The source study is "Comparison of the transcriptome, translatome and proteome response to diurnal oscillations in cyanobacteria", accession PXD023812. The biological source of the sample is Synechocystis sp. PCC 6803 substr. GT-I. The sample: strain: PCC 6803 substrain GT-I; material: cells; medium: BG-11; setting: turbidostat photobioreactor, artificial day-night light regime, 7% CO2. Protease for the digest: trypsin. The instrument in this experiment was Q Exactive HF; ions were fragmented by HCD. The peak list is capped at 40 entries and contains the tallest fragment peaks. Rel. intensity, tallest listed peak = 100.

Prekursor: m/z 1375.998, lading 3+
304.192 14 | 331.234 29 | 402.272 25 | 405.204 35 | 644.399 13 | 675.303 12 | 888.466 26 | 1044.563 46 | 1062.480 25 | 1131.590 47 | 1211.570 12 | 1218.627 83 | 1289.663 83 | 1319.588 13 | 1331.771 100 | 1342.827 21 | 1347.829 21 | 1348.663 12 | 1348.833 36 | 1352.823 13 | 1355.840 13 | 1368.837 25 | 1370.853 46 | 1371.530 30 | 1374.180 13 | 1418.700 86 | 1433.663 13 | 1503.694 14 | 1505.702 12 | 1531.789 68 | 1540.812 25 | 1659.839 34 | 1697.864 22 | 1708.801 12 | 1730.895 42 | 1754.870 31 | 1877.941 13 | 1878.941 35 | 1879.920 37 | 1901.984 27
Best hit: VLDM[Oxidation]EATSQAAGELAGFGIENQFAQLEASSGVEDELAALK
P(correct): 0.90
Other contenders: none close
Mods: oxidation on M4
Formula: C177H281N45O66S
Explained intensity: 52%
Bonds covered: 17 of 39
Species: Synechocystis sp.
Observed mass: 4124.972 Da
Assignments: {"331.234": "y3", "402.272": "y4", "644.399": "y6", "675.303": "b6", "888.466": "y8", "1044.563": "y10", "1062.480": "b10", "1131.590": "y11", "1218.627": "y12", "1289.663": "y13", "1319.588": "b13", "1418.700": "y14", "1503.694": "b15", "1531.789": "y15", "1659.839": "y16", "1730.895": "y17", "1877.941": "y18"}